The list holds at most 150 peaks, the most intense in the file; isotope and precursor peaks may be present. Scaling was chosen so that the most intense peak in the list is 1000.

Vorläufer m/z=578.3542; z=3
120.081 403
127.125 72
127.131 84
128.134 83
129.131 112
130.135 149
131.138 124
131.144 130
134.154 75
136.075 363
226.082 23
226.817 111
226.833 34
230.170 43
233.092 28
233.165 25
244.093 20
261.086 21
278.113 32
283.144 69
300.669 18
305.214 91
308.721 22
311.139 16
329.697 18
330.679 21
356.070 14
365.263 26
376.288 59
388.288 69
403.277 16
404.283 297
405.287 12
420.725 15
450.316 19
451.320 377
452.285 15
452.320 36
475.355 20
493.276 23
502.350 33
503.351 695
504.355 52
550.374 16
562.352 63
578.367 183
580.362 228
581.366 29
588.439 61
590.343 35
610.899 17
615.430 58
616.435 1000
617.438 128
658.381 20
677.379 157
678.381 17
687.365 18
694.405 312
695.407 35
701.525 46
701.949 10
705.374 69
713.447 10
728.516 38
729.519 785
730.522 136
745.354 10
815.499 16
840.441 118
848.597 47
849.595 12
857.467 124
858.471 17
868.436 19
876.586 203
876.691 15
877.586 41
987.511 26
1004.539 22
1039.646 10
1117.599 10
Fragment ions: 451.320 -> y1; 580.362 -> y2; 694.405 -> y3; 857.467 -> y4; 1004.539 -> y5; 404.283 -> b1; 503.351 -> b2; 616.435 -> b3; 729.519 -> b4; 876.586 -> b5; 1039.646 -> b6; 562.352 -> y2-H2O; 677.379 -> y3-NH3; 840.441 -> y4-NH3; 420.725 -> y4-NH3(2+); 987.511 -> y5-NH3; 376.288 -> a1; 475.355 -> a2; 588.439 -> a3; 701.525 -> a4; 848.597 -> a5; 226.082 -> internal-NE-H2O; 244.093 -> internal-NE; 278.113 -> internal-YN; 283.144 -> internal-FY-CO; 311.139 -> internal-FY; 120.081 -> immonium F; 136.075 -> immonium Y; 305.214 -> intact tag; 127.125 -> reporter; 127.131 -> reporter; 128.134 -> reporter; 129.131 -> reporter; 130.135 -> reporter; 131.138 -> reporter; 131.144 -> reporter; 134.154 -> reporter; 405.287 -> b1 M+1; 452.320 -> y1 M+1; 504.355 -> b2 M+1; 581.366 -> y2 M+1; 617.438 -> b3 M+1; 678.381 -> y3-NH3 M+1; 695.407 -> y3 M+1; 730.522 -> b4 M+1; 849.595 -> a5 M+1; 858.471 -> y4 M+1; 877.586 -> b5 M+1
Potential peptides:
1. (tmtpro)-VVILFYNEK(tmtpro) - very high, 99%
Modified residues: a TMTpro tag on the N-terminus and a TMTpro tag on K9; Molecular formula: C71[13C]14H135N13[15N]4O20; Theoretical neutral mass: 1732.0420 Da; Backbone bonds with an ion: 8 of 8; From protein: Elongation factor P (efp, Q6MKB4); Protein positions: 111-119; Taxon: Bdellovibrio bacteriovorus; Order not shown by the fragments: none

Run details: This one is from Bdellovibrio bacteriovorus HD100. Conditions of this sample: strain: HD100 and K-12 MG1655; material: cell pellet; genotype: wild type; medium: Ca/HEPES buffer. Digestion enzyme: trypsin. Tandem mass spectra were obtained on Orbitrap Fusion Lumos.